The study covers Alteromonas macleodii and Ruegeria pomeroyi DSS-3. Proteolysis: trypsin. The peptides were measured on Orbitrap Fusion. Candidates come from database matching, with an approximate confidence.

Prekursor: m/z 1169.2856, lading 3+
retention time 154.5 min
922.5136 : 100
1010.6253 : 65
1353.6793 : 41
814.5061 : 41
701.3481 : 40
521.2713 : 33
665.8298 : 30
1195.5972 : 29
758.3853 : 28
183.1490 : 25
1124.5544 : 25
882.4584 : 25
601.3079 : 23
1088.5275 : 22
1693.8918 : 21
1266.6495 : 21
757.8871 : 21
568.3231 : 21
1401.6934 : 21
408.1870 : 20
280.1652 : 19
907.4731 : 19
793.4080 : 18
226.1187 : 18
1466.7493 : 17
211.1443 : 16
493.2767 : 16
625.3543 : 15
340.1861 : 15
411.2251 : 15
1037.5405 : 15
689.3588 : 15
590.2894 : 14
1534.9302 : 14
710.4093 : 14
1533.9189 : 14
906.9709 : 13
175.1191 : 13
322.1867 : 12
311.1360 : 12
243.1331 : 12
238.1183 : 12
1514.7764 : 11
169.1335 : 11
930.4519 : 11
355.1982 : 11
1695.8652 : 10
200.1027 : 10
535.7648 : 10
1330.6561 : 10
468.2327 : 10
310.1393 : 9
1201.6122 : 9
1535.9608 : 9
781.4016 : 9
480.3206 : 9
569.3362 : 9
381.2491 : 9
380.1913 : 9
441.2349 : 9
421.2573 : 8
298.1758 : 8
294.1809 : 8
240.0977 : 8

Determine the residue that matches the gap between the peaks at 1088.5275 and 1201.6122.
The interval measures 113.0847 and matches leucine or isoleucine (L/I), residue mass 113.0841.

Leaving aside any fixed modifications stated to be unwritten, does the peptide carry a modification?
None.

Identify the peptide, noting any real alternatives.
VPFETQDLSALEAIAQVGGLISAASDPTGVFVFR, highly likely, 90%

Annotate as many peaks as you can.
169.1335,a2
175.1191,y1
322.1867,y2
355.1982,int PTGV
421.2573,y3
568.3231,y4
922.5136,y8
930.4519,b8
1037.5405,y9
1088.5275,b10
1195.5972,y11
1201.6122,b11
1266.6495,y12
1330.6561,b12
1353.6793,y13
1401.6934,b13
1466.7493,y14
1514.7764,b14
1693.8918,y17
1695.8652,b16-H2O

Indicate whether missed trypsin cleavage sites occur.
It has none.

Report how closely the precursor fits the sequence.
m/z (calc) = 1169.2786; error = +6.0 ppm.

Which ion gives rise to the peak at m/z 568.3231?
The peak at m/z 568.3231 is assigned to y4, which represents the last 4 residues (FVFR), charge 1+.